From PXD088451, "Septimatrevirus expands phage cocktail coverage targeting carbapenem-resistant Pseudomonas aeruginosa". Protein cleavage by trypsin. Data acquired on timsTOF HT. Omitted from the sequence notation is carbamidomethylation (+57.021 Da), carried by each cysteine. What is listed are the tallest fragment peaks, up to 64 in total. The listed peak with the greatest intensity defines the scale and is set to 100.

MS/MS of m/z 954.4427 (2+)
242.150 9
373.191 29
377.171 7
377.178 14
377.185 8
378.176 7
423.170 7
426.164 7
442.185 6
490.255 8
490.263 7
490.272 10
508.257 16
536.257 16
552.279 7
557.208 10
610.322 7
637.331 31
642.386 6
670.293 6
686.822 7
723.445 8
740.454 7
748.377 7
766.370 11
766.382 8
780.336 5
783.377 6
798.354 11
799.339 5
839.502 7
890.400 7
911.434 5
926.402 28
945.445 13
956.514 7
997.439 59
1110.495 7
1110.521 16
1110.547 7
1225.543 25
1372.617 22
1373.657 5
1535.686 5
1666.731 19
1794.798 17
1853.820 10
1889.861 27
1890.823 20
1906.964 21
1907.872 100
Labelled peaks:
377.178 → y3 +SDR
490.263 → y4 +I
637.331 → y5 +F
766.370 → y6 +E
926.402 → y7 +C
997.439 → y8 +A
1110.521 → y9 +I
1225.543 → y10 +D
1372.617 → y11 +F
686.822 → y11++
1535.686 → y12 +Y
1666.731 → y13 +M
1794.798 → y14 +Q
242.150 → b2 +LQ
373.191 → b3 +M
536.257 → b4 +Y
798.354 → b6 +FD
911.434 → b7 +I
780.336 → b6-H2O
508.257 → a4
945.445 → p-H2O++
1907.872 → p
423.170 → internal-QMY
426.164 → internal-YFD
557.208 → internal-MYFD
Likeliest peptide: LQMYFDIACEFISDR
Conf.: confident
Modifications: only the fixed ones
Chemical formula: C85H126N20O26S2
Calculated mass: 1906.8594 Da
Precursor mass error: +6.0 ppm
Share of listed intensity explained: 68%
Cleavages seen: 12 of 14
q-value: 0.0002
Protein: Uncharacterized protein (A0A6M4BD11)
Position in protein: 27-41
Neutral mass: 1906.871 Da